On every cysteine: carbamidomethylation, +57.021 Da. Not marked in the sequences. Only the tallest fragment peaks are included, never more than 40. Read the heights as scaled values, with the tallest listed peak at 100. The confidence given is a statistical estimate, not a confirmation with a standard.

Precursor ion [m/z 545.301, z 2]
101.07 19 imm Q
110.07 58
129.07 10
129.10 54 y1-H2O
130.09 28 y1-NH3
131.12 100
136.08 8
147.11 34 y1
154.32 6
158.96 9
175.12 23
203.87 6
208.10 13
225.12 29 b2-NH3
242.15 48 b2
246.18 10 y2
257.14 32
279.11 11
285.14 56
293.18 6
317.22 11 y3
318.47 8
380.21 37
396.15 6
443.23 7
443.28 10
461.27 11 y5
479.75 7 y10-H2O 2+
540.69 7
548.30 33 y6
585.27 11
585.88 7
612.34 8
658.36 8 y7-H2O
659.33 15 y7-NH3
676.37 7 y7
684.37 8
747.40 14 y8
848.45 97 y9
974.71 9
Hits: {"LQTAQSGSAVK": "very strong, 99%"}
Chemical formula: C45H80N14O17; Theoretical neutral mass: 1088.5826 Da; Bonds covered: 8 of 10; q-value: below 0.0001; Measured neutral mass: 1088.587 Da; Order not fixed by the main ion series: L1-Q2, G7-S8

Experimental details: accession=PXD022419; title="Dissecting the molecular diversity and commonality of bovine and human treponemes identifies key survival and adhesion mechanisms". Sample conditions: material: cell pellet. The peptides result from digestion with trypsin. Acquisition was done on Q Exactive.